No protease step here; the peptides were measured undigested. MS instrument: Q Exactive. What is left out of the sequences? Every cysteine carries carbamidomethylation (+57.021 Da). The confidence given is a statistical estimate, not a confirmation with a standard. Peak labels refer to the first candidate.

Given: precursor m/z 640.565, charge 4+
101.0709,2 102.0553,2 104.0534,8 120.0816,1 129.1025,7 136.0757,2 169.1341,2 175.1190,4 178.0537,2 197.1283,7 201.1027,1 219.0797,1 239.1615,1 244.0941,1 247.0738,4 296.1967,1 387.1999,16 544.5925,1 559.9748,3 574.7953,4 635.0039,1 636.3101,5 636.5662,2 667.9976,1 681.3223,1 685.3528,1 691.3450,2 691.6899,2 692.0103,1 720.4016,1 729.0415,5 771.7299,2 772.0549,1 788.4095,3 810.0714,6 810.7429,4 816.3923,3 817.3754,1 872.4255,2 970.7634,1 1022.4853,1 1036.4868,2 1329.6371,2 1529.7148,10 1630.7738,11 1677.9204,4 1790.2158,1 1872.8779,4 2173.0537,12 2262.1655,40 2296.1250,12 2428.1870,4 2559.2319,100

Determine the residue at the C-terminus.
R (arginine).

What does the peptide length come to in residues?
Residues: 22.

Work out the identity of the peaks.
2559.2319: precursor
387.1999: y3
2173.0537: b19
2296.1250: y20-NH3
1630.7738: y14
1529.7148: y13
104.0534: imm. M
810.0714: y21(3+)
729.0415: y19(3+)
636.3101: precursor-NH3(4+)
247.0738: b2
175.1190: y1
1872.8779: y16
2428.1870: y21
816.3923: b7
1329.6371: y11
872.4255: y15(2+)
636.5662: precursor-NH3(4+) 13C
691.3450: y18(3+)
101.0709: imm. Q
102.0553: imm. E
771.7299: y20(3+)
219.0797: a2

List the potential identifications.
MDQLAKELTAEKRLEGEDDPDR
Match confidence: 0.99

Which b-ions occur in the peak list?
b2, b7 and b19.

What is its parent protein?
Chromogranin-A (Chga, P26339), residues 361 to 382.